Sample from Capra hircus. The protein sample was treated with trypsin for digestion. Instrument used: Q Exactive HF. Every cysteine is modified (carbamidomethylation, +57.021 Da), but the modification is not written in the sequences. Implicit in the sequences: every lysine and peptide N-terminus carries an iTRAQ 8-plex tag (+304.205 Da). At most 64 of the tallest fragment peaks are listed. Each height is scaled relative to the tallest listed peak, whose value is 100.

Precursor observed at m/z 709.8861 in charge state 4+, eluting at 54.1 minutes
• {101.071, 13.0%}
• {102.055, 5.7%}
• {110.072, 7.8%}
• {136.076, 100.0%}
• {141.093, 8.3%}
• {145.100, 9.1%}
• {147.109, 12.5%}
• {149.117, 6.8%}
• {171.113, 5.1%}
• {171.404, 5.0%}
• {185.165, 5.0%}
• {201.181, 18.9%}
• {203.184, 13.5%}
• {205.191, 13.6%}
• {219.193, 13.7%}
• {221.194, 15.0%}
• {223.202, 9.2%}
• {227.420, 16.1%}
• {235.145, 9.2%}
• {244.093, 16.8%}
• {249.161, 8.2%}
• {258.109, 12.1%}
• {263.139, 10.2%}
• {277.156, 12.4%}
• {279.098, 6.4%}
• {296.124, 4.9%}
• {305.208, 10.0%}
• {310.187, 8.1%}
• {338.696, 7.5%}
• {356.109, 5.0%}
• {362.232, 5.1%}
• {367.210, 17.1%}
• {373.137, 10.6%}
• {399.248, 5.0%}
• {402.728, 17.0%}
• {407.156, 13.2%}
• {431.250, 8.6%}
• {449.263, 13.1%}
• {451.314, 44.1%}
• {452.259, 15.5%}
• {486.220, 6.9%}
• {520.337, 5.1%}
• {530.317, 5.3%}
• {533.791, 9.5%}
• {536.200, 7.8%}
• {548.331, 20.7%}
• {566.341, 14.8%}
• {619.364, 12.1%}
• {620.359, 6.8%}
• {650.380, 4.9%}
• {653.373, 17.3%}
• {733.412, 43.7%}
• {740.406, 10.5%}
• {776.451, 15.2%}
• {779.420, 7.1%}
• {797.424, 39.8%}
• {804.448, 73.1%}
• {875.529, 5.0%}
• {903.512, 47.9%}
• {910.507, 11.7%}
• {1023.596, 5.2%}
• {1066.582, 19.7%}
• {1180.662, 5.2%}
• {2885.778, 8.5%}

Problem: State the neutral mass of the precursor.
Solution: Subtract 1.00728 from the m/z and multiply the result by 4: 2835.515 Da.

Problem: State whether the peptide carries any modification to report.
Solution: No, there is none to report.

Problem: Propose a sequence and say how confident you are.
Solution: GSVAGGAVYLVYDQELLGSSDK
Confidence: confident

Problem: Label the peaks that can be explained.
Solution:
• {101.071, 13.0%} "immonium Q"
• {102.055, 5.7%} "immonium E"
• {110.072, 7.8%} "none"
• {136.076, 100.0%} "immonium Y"
• {141.093, 8.3%} "none"
• {145.100, 9.1%} "none"
• {147.109, 12.5%} "none"
• {149.117, 6.8%} "none"
• {171.113, 5.1%} "internal VA"
• {171.404, 5.0%} "none"
• {185.165, 5.0%} "none"
• {201.181, 18.9%} "none"
• {203.184, 13.5%} "none"
• {205.191, 13.6%} "none"
• {219.193, 13.7%} "none"
• {221.194, 15.0%} "none"
• {223.202, 9.2%} "none"
• {227.420, 16.1%} "none"
• {235.145, 9.2%} "none"
• {244.093, 16.8%} "internal DQ"
• {249.161, 8.2%} "none"
• {258.109, 12.1%} "none"
• {263.139, 10.2%} "internal VY"
• {277.156, 12.4%} "none"
• {279.098, 6.4%} "internal YD"
• {296.124, 4.9%} "none"
• {305.208, 10.0%} "intact tag"
• {310.187, 8.1%} "none"
• {338.696, 7.5%} "none"
• {356.109, 5.0%} "none"
• {362.232, 5.1%} "b1"
• {367.210, 17.1%} "none"
• {373.137, 10.6%} "none"
• {399.248, 5.0%} "none"
• {402.728, 17.0%} "none"
• {407.156, 13.2%} "internal YDQ"
• {431.250, 8.6%} "b2-H2O"
• {449.263, 13.1%} "b2"
• {451.314, 44.1%} "y1"
• {452.259, 15.5%} "none"
• {486.220, 6.9%} "none"
• {520.337, 5.1%} "a3"
• {530.317, 5.3%} "b3-H2O"
• {533.791, 9.5%} "none"
• {536.200, 7.8%} "none"
• {548.331, 20.7%} "b3"
• {566.341, 14.8%} "y2"
• {619.364, 12.1%} "b4"
• {620.359, 6.8%} "none"
• {650.380, 4.9%} "none"
• {653.373, 17.3%} "y3"
• {733.412, 43.7%} "b6"
• {740.406, 10.5%} "y4"
• {776.451, 15.2%} "a7"
• {779.420, 7.1%} "y5-H2O"
• {797.424, 39.8%} "y5"
• {804.448, 73.1%} "b7"
• {875.529, 5.0%} "none"
• {903.512, 47.9%} "b8"
• {910.507, 11.7%} "y6"
• {1023.596, 5.2%} "y7"
• {1066.582, 19.7%} "b9"
• {1180.662, 5.2%} "none"
• {2885.778, 8.5%} "none"

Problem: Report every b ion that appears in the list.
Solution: b1, b2, b3, b4, b6, b7, b8 and b9.

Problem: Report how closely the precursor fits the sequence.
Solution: Against the calculated m/z of 709.8852, the error is +1.3 ppm.

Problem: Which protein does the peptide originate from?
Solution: MICOS complex subunit MIC13 (MICOS13, A0A452G0R1), residues 15 to 36.